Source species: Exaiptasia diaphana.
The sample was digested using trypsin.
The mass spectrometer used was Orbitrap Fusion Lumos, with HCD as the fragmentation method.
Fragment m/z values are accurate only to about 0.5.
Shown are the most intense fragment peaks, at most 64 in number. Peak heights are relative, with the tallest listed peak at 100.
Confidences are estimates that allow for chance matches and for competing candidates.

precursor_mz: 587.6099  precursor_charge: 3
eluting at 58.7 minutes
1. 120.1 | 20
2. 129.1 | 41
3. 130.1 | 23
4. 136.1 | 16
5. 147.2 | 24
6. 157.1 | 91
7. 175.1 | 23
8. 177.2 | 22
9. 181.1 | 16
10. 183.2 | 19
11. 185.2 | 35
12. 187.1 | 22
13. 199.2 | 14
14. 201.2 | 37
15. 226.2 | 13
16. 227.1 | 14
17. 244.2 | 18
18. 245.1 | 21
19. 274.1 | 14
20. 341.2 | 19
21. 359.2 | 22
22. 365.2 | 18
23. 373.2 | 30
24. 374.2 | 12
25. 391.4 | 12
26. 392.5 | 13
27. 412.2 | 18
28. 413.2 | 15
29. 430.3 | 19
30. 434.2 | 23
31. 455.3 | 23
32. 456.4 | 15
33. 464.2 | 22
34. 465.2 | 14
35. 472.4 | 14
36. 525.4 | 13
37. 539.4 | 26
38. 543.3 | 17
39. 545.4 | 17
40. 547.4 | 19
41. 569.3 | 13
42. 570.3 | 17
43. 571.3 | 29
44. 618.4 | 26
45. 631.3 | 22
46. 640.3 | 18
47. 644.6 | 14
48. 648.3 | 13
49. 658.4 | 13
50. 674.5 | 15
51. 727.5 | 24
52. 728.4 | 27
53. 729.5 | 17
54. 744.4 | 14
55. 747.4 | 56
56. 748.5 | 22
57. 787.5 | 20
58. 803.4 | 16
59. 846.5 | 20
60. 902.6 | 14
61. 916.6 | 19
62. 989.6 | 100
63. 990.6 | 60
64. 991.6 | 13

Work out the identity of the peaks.
147.2  y1
434.2  y4
547.4  y5
618.4  y6
747.4  y7
846.5  y8
244.2  b2
359.2  b3
430.3  b4
543.3  b5
129.1  y1-H2O
227.1  b2-NH3
412.2  b4-H2O
748.5  y7 M+1

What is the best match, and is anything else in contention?
ENDALQDEVEALSAEK - firm, 99%

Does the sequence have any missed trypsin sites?
No, none.

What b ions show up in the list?
b2, b3, b4 and b5.

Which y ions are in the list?
y1, y4, y5, y6, y7 and y8.